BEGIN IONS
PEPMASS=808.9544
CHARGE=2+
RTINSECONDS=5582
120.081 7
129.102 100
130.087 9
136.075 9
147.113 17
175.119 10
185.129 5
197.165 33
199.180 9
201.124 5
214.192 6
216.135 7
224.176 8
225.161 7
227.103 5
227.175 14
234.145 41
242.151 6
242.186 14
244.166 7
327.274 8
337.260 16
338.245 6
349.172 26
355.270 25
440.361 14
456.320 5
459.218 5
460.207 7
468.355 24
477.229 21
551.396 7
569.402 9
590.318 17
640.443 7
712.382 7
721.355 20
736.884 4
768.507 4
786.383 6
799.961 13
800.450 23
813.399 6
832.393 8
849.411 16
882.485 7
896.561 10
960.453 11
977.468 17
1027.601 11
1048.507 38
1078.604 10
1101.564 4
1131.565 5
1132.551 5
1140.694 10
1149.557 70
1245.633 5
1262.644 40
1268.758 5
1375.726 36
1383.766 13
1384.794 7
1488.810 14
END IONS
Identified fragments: 147.113 y1 +K, 234.145 y2 +S, 349.172 y3 +D, 477.229 y4 +Q, 590.318 y5 +L, 721.355 y6 +M, 849.411 y7 +Q, 977.468 y8 +Q, 1048.507 y9 +A, 1149.557 y10 +T, 1262.644 y11 +L, 1375.726 y12 +L, 1488.810 y13 +L, 242.186 b2 +KL, 355.270 b3 +L, 468.355 b4 +L, 569.402 b5 +T, 640.443 b6 +A, 768.507 b7 +Q, 896.561 b8 +Q, 1027.601 b9 +M, 1140.694 b10 +L, 1383.766 b12 +QD, 129.102 y1-H2O, 130.087 y1-NH3, 216.135 y2-H2O, 459.218 y4-H2O, 460.207 y4-NH3, 832.393 y7-NH3, 960.453 y8-NH3, 224.176 b2-H2O, 225.161 b2-NH3, 337.260 b3-H2O, 338.245 b3-NH3, 551.396 b5-H2O, 214.192 a2, 327.274 a3, 440.361 a4, 800.450 prec-NH3 2+, 199.180 int(LL-CO), 227.175 int(LL), 242.151 int(LQ)
Interpretation: KLLLTAQQMLQDSK (prob. 99%)
Theoretical neutral mass: 1615.8967 Da; Precursor mass error: -1.5 ppm; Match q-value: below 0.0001; Observed mass: 1615.894 Da; Residues the ladder does not order: none

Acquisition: The study's record names Homo sapiens and Mus musculus. The enzyme used for digestion was trypsin. What were the spectra measured on? Q Exactive.